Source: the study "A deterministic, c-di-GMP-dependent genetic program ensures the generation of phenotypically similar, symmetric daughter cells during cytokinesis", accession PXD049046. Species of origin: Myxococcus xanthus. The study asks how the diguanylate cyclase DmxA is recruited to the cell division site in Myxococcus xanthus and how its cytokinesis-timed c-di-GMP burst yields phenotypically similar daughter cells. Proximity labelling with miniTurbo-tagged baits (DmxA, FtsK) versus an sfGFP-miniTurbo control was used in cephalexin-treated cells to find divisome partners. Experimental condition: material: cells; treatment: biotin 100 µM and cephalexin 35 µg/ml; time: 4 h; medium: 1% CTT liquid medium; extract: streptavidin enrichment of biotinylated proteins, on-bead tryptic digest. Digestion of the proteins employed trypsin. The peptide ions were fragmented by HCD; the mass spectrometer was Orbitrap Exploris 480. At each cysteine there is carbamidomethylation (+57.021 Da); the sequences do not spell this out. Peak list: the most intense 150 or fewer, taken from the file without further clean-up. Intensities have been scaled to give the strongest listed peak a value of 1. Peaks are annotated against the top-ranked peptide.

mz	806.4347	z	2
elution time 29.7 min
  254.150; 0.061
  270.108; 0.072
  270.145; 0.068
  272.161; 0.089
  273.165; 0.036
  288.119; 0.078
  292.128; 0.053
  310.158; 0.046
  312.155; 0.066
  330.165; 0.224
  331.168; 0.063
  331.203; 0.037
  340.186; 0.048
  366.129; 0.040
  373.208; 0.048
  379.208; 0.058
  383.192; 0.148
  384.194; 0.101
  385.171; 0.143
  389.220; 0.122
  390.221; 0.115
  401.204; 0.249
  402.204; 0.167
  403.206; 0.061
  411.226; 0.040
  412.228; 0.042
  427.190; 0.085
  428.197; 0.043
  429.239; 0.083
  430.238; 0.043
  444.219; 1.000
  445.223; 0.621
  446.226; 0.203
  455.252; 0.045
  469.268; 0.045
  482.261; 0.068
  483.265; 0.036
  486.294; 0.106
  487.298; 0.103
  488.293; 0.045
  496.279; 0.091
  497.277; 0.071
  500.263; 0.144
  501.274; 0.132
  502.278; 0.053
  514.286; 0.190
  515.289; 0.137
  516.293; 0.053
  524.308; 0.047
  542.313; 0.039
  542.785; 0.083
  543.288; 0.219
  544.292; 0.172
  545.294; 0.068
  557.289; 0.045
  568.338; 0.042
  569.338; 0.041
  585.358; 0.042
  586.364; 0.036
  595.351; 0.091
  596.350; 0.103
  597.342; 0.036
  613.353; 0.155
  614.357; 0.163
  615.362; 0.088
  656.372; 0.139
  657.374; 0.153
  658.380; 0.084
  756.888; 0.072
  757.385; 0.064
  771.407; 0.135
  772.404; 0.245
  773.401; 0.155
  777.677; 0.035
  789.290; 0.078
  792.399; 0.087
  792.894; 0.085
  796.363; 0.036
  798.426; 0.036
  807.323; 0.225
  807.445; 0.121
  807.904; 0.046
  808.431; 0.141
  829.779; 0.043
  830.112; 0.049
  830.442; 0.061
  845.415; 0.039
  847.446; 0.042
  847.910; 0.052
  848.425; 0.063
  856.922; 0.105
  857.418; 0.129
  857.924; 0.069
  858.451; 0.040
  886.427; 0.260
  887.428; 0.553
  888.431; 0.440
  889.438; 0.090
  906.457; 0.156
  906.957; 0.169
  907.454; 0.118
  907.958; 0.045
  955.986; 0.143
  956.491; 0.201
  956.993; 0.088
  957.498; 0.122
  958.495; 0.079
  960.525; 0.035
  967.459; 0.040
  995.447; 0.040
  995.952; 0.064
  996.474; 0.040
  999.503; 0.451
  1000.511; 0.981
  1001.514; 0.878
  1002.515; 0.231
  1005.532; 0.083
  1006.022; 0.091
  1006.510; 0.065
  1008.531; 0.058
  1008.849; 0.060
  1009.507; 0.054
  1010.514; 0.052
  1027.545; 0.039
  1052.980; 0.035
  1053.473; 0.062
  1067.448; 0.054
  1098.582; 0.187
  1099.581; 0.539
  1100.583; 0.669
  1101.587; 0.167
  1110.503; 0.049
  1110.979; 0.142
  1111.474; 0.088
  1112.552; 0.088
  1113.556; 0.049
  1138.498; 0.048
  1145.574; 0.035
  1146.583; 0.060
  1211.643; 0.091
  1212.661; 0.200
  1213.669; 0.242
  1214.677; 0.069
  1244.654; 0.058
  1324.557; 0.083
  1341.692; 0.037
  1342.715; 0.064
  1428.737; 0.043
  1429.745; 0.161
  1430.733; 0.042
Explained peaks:
444.219 y(4)
543.288 y(5)
656.372 y(6)
771.407 y(7)
886.427 y(8)
999.503 y(9)
500.263 y(9)^2+
1098.582 y(10)
1211.643 y(11)
272.161 b(3)
401.204 b(4)
514.286 b(5)
613.353 b(6)
956.491 b(9)
427.190 y(4)-NH3
254.150 b(3)-H2O
383.192 b(4)-H2O
496.279 b(5)-H2O
595.351 b(6)-H2O
373.208 a(4)
486.294 a(5)
585.358 a(6)
270.108 int. PGD
288.119 int. ASE
312.155 int. SEL-H2O
330.165 int. SEL
273.165 b(3) M+1
331.168 int. SEL M+1
428.197 y(4)-NH3 M+1
445.223 y(4) M+1
446.226 y(4) M+2
515.289 b(5) M+1
516.293 b(5) M+2
957.498 b(9) M+1
958.495 b(9) M+2
Possible sequences:
  LASELVIDDIVPGDR	very strong
Mods: none; Chemical formula: C70H118N18O25; Bonds covered: 9 of 14; Residues the ladder does not order: L1-S3, P12-R15